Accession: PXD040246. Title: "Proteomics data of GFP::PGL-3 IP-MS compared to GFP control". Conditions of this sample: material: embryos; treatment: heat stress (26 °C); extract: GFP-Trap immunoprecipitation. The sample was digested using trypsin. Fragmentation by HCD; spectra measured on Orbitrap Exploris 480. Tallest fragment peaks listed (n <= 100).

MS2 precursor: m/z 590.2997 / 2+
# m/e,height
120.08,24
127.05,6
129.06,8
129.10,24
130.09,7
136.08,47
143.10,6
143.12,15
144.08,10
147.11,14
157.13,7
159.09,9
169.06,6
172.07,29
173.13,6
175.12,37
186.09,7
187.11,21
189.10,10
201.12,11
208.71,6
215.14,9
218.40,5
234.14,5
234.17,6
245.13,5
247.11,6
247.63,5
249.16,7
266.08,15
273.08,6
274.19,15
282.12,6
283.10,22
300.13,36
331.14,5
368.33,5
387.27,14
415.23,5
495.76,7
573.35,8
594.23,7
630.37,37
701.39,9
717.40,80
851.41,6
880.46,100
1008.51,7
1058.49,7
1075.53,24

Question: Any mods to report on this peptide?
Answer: Nope.

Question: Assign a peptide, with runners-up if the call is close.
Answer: NGQYSGWIVR, probability 99%

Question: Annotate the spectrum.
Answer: 136.08 is immonium Y | 144.08 is a2 | 159.09 is immonium W | 172.07 is b2 | 175.12 is y1 | 186.09 is internal-GQ | 274.19 is y2 | 282.12 is b3-H2O | 283.10 is b3-NH3 | 300.13 is b3 | 331.14 is internal-SGW | 387.27 is y3 | 495.76 is y8-H2O++ | 573.35 is y4 | 630.37 is y5 | 717.40 is y6 | 880.46 is y7

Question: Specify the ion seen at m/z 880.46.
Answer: The peak at m/z 880.46 is y7: the last 7 residues (YSGWIVR), charge 1+.

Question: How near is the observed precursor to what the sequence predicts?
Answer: The m/z calculates to 590.2989, so the error is +1.3 ppm.